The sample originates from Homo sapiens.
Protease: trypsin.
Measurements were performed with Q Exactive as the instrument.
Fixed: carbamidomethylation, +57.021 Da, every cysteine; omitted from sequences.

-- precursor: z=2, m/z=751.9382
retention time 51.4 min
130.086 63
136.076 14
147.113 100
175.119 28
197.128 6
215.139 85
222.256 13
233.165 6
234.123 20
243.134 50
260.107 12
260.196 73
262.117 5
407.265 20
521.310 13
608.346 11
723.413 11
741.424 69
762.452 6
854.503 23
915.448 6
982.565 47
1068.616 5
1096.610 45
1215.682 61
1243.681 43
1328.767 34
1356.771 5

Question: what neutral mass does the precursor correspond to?
1501.862 Da, obtained as 2 × (m/z − 1.00728).

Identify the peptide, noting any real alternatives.
ELVRKDLQNFLK
Match probability: 0.99

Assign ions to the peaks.
  147.11 y1
  260.20 y2
  407.27 y3
  521.31 y4
  762.45 y6
  243.13 b2
  741.42 b6
  854.50 b7
  982.57 b8
  1096.61 b9
  1243.68 b10
  1356.77 b11
  130.09 y1-NH3
  723.41 b6-H2O
  215.14 a2
  1068.62 a9
  1215.68 a10
  1328.77 a11
  234.12 NF-CO internal
  262.12 NF internal

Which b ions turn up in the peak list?
b2, b6, b7, b8, b9, b10 and b11.

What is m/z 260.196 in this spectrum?
The signal at m/z 260.196 is annotated y2: the last 2 residues (LK), charge 1+.